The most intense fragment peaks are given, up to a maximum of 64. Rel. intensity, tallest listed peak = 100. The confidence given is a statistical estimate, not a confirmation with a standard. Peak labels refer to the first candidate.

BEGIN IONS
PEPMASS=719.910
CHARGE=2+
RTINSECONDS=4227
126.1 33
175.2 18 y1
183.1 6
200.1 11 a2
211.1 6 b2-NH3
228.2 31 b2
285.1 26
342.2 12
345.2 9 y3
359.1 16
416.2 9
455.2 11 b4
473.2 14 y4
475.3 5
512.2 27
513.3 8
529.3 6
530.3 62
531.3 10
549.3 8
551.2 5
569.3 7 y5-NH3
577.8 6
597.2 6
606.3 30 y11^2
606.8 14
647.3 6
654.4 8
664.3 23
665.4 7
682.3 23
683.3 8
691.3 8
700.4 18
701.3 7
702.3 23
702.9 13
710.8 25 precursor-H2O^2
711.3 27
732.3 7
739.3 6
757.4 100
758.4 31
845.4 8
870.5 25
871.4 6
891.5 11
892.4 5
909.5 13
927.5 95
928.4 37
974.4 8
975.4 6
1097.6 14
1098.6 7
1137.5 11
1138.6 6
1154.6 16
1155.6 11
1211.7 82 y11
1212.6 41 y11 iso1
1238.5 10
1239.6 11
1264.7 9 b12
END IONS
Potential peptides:
* QVRAADPDLKGLR 0.45
Precursor neutral mass: 1437.805 Da

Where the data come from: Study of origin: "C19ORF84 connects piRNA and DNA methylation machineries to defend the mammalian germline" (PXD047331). Sample from Mus musculus. The proteins had been digested by trypsin. For these measurements the instrument was Orbitrap Fusion Lumos and fragmentation was done by HCD. MS2 resolution: low (0.5 m/z tolerance).